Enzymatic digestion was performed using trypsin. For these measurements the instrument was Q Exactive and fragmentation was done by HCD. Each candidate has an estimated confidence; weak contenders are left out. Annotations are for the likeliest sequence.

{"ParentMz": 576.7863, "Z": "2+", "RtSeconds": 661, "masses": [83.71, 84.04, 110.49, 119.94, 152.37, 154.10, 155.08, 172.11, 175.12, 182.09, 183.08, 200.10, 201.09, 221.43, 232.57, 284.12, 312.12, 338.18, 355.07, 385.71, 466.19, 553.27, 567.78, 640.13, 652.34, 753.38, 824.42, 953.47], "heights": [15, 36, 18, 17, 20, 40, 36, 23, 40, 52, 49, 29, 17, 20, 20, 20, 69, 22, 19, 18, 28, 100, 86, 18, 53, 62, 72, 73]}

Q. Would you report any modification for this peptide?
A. No, there is none to report.

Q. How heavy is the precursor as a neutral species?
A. Neutral mass = 2 × (m/z − 1.00728) = 1151.558 Da.

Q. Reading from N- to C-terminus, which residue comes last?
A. Residue: arginine (R).

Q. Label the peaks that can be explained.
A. 175.12 -> y1 +R; 338.18 -> y2 +Y; 553.27 -> y4 +NT; 652.34 -> y5 +V; 753.38 -> y6 +T; 824.42 -> y7 +A; 953.47 -> y8 +E; 200.10 -> b2 +QA; 182.09 -> b2-18; 183.08 -> b2-17; 312.12 -> b3-17; 172.11 -> a2; 567.78 -> precursor-18(2+); 201.09 -> internal AE; 84.04 -> imm E-18

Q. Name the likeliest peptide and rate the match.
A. QAEATVNTYR - firm

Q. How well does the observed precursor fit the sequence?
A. The m/z calculates to 576.7858, so the error is +0.8 ppm.

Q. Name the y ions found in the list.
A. y1, y2, y4, y5, y6, y7 and y8.

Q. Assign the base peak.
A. The peak at m/z 553.27 belongs to y4, i.e. the last 4 residues (NTYR), charge 1+.